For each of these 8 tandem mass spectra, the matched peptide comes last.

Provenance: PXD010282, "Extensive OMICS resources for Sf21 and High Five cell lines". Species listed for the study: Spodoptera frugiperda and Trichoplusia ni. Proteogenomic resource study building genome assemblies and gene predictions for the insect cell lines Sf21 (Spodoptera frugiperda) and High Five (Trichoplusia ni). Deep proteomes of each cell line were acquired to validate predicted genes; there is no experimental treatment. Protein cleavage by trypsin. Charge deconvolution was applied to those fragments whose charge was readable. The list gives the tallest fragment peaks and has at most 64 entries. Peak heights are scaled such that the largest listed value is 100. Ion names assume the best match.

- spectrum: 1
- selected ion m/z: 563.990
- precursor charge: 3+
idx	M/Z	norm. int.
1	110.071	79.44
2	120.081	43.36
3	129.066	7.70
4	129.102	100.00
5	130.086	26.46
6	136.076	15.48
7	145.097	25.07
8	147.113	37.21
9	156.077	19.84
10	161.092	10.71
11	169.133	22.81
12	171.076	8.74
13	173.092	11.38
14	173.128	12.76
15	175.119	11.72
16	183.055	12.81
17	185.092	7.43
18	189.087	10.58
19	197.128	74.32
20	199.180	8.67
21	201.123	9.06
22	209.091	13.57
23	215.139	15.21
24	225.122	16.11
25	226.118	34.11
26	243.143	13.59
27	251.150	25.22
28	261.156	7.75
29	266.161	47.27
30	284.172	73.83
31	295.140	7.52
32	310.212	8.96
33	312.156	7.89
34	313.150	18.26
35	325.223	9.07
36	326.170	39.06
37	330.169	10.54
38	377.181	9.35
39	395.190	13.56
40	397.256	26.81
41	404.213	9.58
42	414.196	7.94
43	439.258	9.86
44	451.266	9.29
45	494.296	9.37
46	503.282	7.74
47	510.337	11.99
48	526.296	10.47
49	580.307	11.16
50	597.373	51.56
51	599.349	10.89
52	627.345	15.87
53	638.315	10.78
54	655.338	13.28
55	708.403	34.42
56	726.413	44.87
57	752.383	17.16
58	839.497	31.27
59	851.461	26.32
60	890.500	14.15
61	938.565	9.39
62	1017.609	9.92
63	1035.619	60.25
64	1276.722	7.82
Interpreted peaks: y1 147.113, y2 284.172, y3 397.256, y4 510.337, y5 597.373, y6 726.413, y7 839.497, y8 938.565, y9 1035.619, b2 225.122, b3 326.170, b6 655.338, b8 851.461, y1-H2O 129.102, y1-NH3 130.086, y2-H2O 266.161, y6-H2O 708.403, y9-H2O 1017.609, b4-H2O 395.190, b6-NH3 638.315, a2 197.128, a6 627.345, int. TS-CO 161.092, int. TS-H2O 171.076, int. SL-CO 173.128, int. TS 189.087, int. SL 201.123, int. LT 215.139, int. NK 243.143, int. LH 251.150, int. PVL 310.212, int. KPV 325.223, int. SLLH 451.266, imm H 110.071
Best match: [Gln->pyro-Glu]-QLTSNKPVLESLLHK
Est. probability: 99%
Modifications: cyclisation to pyroglutamate on the N-terminus
Elemental formula: C76H128N20O23

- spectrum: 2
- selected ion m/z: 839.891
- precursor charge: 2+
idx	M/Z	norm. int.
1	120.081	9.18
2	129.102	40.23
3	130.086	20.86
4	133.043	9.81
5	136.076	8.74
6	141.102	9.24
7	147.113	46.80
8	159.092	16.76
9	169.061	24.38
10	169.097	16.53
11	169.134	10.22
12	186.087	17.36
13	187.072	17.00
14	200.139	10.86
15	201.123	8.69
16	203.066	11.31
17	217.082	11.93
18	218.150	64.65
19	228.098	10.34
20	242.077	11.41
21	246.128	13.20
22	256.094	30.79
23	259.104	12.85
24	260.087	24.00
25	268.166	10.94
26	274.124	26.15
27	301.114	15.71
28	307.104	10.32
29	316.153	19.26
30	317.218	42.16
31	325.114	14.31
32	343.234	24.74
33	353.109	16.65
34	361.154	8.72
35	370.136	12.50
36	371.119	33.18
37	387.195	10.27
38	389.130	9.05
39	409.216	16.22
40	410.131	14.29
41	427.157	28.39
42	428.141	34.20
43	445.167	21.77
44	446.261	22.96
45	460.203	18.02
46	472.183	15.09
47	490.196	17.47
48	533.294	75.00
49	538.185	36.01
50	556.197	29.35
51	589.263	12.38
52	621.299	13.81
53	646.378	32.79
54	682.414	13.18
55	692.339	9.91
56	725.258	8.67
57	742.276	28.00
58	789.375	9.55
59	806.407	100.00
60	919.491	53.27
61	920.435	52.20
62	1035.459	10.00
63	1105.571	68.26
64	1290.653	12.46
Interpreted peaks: y1 147.113, y2 218.150, y3 317.218, y4 446.261, y5 533.294, y6 646.378, y7 806.407, y8 919.491, y9 1105.571, y11 1290.653, b2 187.072, b4 389.130, y1-H2O 129.102, y1-NH3 130.086, y2-H2O 200.139, y2-NH3 201.123, y7-NH3 789.375, b2-H2O 169.061, b3-H2O 256.094, b4-H2O 371.119, b5-H2O 428.141, b6-H2O 556.197, b7-H2O 742.276, int. GQ 186.087, int. SD 203.066, int. SE 217.082, int. GSD-H2O 242.077, int. LC[Carbamidomethyl]-CO 246.128, int. GSD 260.087, int. LC[Carbamidomethyl] 274.124, int. DGQ 301.114, int. SEV 316.153, int. C[Carbamidomethyl]IS 361.154, int. WLC[Carbamidomethyl] 460.203, int. C[Carbamidomethyl]ISE 490.196, imm C(cam) 133.043, imm W 159.092
Best match: EGSDGQWLC[Carbamidomethyl]ISEVAK
Est. probability: 99%
Modifications: carbamidomethylation on C9
Elemental formula: C71H111N19O26S

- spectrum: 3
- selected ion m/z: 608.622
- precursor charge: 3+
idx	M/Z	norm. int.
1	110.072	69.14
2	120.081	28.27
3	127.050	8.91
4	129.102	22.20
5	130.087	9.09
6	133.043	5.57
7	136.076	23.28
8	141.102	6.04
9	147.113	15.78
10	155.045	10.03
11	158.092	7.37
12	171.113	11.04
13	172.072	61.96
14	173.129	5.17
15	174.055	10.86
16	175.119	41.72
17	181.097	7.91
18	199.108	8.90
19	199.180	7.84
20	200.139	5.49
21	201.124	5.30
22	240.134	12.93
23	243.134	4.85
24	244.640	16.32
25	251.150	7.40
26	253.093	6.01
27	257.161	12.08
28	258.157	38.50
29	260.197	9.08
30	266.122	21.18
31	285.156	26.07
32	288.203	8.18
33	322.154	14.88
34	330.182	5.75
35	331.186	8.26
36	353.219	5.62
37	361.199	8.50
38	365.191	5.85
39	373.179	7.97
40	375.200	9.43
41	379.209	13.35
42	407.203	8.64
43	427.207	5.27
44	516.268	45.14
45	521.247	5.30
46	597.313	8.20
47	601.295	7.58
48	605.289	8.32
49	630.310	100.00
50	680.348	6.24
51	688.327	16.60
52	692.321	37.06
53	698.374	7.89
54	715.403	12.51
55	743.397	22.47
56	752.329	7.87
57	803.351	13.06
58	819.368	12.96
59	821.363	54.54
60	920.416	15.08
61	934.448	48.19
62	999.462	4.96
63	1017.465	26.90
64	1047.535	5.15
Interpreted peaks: y1 175.119, y2 322.154, y6 752.329, b2 266.122, b3 379.209, b4 516.268, b5 630.310, b6 743.397, y1-NH3 158.092, y2-CH4SO 258.157, y5-CH4SO 601.295, y6-CH4SO 688.327, y7-CH4SO 819.368, y8-CH4SO 920.416, y9-CH4SO 1017.465, b3-H2O 361.199, a6 715.403, int. LHN 365.191, imm H 110.072
Best match: HQLHNLPTMSLDDM[Oxidation]R
Est. probability: 98%
Modifications: oxidation on M14
Elemental formula: C75H122N24O25S2

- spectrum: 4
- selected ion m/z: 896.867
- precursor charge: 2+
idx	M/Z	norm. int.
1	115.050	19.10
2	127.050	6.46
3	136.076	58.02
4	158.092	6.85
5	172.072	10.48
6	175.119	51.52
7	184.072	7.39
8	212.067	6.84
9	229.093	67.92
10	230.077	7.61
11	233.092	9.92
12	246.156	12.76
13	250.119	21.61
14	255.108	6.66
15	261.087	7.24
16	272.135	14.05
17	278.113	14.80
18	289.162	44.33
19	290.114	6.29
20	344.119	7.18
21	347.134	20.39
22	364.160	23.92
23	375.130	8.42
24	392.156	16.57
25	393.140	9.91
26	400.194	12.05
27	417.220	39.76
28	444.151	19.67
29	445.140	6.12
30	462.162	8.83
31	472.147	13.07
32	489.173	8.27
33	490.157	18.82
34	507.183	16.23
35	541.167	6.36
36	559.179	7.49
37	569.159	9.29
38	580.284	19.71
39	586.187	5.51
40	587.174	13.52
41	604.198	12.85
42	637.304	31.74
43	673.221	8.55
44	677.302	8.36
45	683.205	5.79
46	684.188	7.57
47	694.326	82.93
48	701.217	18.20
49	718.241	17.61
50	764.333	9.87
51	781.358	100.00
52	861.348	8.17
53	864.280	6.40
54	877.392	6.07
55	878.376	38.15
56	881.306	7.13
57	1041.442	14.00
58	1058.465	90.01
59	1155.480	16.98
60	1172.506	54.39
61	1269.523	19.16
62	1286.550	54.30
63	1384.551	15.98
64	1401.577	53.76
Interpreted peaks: y1 175.119, y2 289.162, y3 417.220, y4 580.284, y5 637.304, y6 694.326, y7 781.358, y9 1058.465, y10 1172.506, y11 1286.550, y12 1401.577, b2 115.050, b3 229.093, b4 392.156, b5 507.183, y1-NH3 158.092, y2-NH3 272.135, y3-NH3 400.194, y6-NH3 677.302, y7-NH3 764.333, y8-H2O 877.392, y8-NH3 878.376, y9-NH3 1041.442, y10-NH3 1155.480, y11-NH3 1269.523, y12-NH3 1384.551, b3-NH3 212.067, b4-NH3 375.130, b5-H2O 489.173, b5-NH3 490.157, b6-NH3 604.198, b7-NH3 718.241, b8-NH3 881.306, a4 364.160, int. GN 172.072, int. DN 230.077, int. NY-CO 250.119, int. NY 278.113, int. DNN 344.119, int. NYD 393.140, imm Y 136.076
Best match: GGNYDNNYNSGGYQNR
Est. probability: 99%
Modifications: none
Elemental formula: C73H101N25O29

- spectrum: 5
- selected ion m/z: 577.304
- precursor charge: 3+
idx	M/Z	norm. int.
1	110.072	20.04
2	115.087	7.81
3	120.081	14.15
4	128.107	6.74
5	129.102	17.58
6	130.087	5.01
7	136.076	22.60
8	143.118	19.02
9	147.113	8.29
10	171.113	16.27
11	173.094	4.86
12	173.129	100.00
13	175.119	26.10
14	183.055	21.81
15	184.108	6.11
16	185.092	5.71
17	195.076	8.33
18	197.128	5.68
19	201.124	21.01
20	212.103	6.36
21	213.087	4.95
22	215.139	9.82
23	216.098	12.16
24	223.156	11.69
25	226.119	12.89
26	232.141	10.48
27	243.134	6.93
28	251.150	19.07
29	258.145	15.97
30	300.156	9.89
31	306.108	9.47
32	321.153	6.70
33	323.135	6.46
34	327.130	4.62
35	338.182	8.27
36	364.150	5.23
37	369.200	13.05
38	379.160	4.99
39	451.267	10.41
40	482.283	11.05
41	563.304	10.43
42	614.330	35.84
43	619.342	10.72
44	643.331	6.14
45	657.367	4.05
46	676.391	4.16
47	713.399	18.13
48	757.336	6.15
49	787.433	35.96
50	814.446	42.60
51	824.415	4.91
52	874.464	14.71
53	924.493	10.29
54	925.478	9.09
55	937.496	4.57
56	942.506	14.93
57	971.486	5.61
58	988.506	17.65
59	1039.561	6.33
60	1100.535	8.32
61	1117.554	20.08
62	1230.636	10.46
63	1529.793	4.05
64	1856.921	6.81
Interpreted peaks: y1 175.119, y2 232.141, y3 369.200, y4 482.283, y5 619.342, y7 787.433, y8 874.464, y9 988.506, y10 1117.554, y11 1230.636, y14 1529.793, b2 201.124, b3 258.145, y9-NH3 971.486, a2 173.129, int. IG-CO 143.118, int. IG 171.113, int. SP 185.092, int. LE-CO 215.139, int. HL-CO 223.156, int. LE 243.134, int. HL 251.150, int. GLE 300.156, imm H 110.072
Best match: SIGLELENSPAHLHGR
Est. probability: 99%
Modifications: none
Elemental formula: C74H120N24O24

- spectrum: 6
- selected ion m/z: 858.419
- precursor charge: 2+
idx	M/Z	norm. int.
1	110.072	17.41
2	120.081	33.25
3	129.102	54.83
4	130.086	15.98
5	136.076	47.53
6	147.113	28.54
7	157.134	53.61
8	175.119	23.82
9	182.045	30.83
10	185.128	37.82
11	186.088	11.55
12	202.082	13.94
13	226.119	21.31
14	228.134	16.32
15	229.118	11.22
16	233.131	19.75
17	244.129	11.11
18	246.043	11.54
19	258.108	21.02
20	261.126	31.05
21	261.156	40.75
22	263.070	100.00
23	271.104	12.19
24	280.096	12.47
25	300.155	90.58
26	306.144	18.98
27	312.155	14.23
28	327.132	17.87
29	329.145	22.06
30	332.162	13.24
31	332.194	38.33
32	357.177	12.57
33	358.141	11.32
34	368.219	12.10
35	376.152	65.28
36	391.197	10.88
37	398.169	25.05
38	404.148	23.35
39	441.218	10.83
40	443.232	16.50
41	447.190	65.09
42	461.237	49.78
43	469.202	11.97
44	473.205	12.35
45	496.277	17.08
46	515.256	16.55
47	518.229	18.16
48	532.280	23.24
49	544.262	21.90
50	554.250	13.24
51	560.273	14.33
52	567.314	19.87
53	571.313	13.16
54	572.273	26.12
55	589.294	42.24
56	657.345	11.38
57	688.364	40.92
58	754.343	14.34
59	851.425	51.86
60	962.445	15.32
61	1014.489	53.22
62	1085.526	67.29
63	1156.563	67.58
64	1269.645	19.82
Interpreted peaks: y1 147.113, y2 261.156, y3 332.194, y4 461.237, y5 589.294, y6 688.364, y7 851.425, y8 1014.489, y9 1085.526, y10 1156.563, y11 1269.645, b2 185.128, b3 300.155, b4 447.190, b5 560.273, y1-H2O 129.102, y1-NH3 130.086, y2-NH3 244.129, y5-NH3 572.273, b5-CH4SO 496.277, b6-CH4SO 567.314, a2 157.134, a5 532.280, int. AN 186.088, int. VQ 228.134, int. LD 229.118, int. M[Oxidation]L-CO 233.131, int. QE 258.108, int. M[Oxidation]L 261.126, int. DM[Oxidation] 263.070, int. AAY 306.144, int. YY 327.132, int. QEA 329.145, int. M[Oxidation]LA 332.162, int. VQE 357.177, int. LDM[Oxidation] 376.152, int. YVQ 391.197, int. AYY 398.169, imm Y 136.076
Best match: ALDM[Oxidation]LAAYYVQEANK
Est. probability: 99%
Modifications: oxidation on M4
Elemental formula: C76H118N18O25S

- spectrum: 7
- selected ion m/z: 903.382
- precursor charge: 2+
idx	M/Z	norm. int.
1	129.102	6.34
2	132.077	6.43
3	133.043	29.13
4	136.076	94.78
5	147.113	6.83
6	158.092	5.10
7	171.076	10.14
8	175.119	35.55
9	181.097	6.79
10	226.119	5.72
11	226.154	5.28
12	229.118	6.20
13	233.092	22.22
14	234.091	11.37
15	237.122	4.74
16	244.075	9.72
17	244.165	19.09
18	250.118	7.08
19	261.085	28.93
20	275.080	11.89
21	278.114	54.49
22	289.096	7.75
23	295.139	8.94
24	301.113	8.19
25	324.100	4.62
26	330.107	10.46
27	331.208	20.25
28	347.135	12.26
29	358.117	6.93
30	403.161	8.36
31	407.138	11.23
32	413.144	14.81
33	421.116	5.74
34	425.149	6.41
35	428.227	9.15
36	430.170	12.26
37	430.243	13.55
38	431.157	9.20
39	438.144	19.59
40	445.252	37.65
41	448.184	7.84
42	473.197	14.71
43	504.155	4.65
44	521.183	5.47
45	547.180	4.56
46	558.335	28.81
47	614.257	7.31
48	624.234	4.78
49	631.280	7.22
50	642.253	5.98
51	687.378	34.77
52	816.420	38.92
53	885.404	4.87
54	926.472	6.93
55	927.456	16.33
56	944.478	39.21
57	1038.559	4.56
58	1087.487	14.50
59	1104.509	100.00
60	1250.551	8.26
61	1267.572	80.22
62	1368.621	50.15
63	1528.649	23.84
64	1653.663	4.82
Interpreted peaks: y1 175.119, y3 331.208, y4 445.252, y5 558.335, y6 687.378, y7 816.420, y8 944.478, y9 1104.509, y10 1267.572, y11 1368.621, y12 1528.649, b2 278.114, b3 438.144, y1-NH3 158.092, y4-NH3 428.227, y8-H2O 926.472, y8-NH3 927.456, y9-NH3 1087.487, y10-NH3 1250.551, b2-NH3 261.085, b3-NH3 421.116, b4-H2O 521.183, a2 250.118, int. NC[Carbamidomethyl] 275.080, int. C[Carbamidomethyl]Q 289.096, int. YC[Carbamidomethyl] 324.100, int. C[Carbamidomethyl]TY-H2O 407.138, int. C[Carbamidomethyl]TY 425.149, int. C[Carbamidomethyl]QEE 547.180, imm C(cam) 133.043, imm Y 136.076
Best match: YNC[Carbamidomethyl]TYC[Carbamidomethyl]QEEINGVR
Est. probability: 99%
Modifications: carbamidomethylation on C3 and carbamidomethylation on C6
Elemental formula: C74H112N22O27S2

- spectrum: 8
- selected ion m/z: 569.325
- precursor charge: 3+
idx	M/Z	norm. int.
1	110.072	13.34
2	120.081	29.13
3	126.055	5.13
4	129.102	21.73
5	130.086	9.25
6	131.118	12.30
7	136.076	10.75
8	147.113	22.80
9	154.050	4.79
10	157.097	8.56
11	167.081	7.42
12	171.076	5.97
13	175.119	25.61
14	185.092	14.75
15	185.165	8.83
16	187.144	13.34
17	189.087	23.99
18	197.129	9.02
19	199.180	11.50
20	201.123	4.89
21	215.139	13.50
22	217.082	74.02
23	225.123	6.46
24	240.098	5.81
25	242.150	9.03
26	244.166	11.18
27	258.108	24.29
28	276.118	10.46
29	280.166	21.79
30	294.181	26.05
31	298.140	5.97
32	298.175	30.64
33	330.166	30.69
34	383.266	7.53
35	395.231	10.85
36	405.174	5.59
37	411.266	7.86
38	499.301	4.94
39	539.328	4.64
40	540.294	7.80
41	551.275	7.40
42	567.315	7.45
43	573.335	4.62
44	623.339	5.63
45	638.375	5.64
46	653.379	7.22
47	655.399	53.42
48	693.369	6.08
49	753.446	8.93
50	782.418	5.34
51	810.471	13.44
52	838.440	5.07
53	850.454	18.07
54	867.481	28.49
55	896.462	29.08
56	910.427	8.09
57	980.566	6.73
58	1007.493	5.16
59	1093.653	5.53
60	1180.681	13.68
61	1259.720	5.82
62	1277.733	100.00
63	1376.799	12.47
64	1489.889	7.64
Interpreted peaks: y1 175.119, y5 655.399, y7 867.481, y8 980.566, y9 1093.653, y10 1180.681, y11 1277.733, y12 1376.799, y13 1489.889, b2 217.082, b3 330.166, y5-NH3 638.375, y7-NH3 850.454, y11-H2O 1259.720, a2 189.087, int. PS-CO 157.097, int. PS-H2O 167.081, int. PS 185.092, int. VP 197.129, int. SL 201.123, int. PSL-H2O 280.166, int. PSL 298.175, int. PSLLPD 623.339, int. PDLPNR 693.369
Best match: SEIVPSLLPDLPNRR
Est. probability: 99%
Modifications: none
Elemental formula: C75H128N22O23